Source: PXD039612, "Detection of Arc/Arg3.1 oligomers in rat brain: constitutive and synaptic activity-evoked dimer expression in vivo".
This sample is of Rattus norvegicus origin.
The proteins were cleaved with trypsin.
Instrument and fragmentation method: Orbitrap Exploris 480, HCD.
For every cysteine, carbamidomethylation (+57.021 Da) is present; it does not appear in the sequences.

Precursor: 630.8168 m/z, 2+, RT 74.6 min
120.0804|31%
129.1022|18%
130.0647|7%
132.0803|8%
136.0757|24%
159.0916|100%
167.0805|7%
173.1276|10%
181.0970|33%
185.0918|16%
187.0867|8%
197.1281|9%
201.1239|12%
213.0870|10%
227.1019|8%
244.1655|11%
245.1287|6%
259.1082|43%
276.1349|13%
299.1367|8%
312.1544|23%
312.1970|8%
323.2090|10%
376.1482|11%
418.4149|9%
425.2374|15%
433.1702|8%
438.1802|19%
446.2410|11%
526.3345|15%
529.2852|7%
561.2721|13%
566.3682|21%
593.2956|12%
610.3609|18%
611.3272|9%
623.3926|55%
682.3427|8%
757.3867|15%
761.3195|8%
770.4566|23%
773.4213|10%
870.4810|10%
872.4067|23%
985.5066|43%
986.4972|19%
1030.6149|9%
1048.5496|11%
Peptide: DPYGKPVDIWA
Confidence: weak
Lower-ranked matches: DPYGKPVDLWA [weak]
Observed mass: 1259.619 Da
Fragment ions (top candidate):
276.1349 y2
1048.5496 y9
213.0870 b2
376.1482 b3
433.1702 b4
561.2721 b5
757.3867 b7
872.4067 b8
985.5066 b9
682.3427 y6-H2O
185.0918 a2
312.1544 PVD internal
425.2374 PVDI internal
446.2410 PYGK internal
136.0757 imm(Y)
159.0916 imm(W)